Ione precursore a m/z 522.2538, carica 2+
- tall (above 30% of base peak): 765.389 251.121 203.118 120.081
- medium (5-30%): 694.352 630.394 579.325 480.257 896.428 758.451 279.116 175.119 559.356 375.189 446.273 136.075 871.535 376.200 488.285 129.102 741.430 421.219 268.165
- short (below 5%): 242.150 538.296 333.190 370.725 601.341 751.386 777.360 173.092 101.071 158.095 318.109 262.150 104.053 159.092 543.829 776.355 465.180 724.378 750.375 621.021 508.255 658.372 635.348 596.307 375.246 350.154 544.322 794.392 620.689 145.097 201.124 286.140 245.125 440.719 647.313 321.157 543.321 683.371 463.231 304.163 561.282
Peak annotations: y1 = 175.119, y2 = 262.150, y3 = 333.190, y4 = 480.257, y5 = 579.325, y6 = 694.352, y7 = 765.389, y8 = 896.428, b2 = 279.116, b3 = 350.154, b4 = 465.180, y1-NH3 = 158.095, y2-NH3 = 245.125, y4-NH3 = 463.231, a2 = 251.121, ADV internal = 286.140, MAD internal = 318.109, imm(M) = 104.053, imm(F) = 120.081
Proposed sequence: FMADVFASR
Match confidence: almost certain, 99%
Competing matches: n/a
Mods: none
Explained intensity: 56%
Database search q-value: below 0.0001
Source protein: Tetratricopeptide TPR_2 repeat protein (Amuc_1716, B2UMH8)
Protein positions: 68-76
Protein's organism: Akkermansia muciniphila
Order not fixed by the main ion series: none
Probably mixed in: RYTPEEKQSVLDFIAER, 4+, precursor 521.02. Ions: y2 = 304.163, b3 = 421.219, y4 = 488.285, y5 = 635.348, b5 = 647.313, y6 = 750.375, b6 = 776.355

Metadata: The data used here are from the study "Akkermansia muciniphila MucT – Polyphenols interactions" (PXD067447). The sample originates from Akkermansia muciniphila ATCC BAA-835. Sample conditions: strain: MucT (ATCC BAA-835); material: cells; medium: basal medium; treatment: vehicle control; time: 12 h. Protease: trypsin. Tandem mass spectra were obtained on Orbitrap Exploris 480 by means of HCD fragmentation.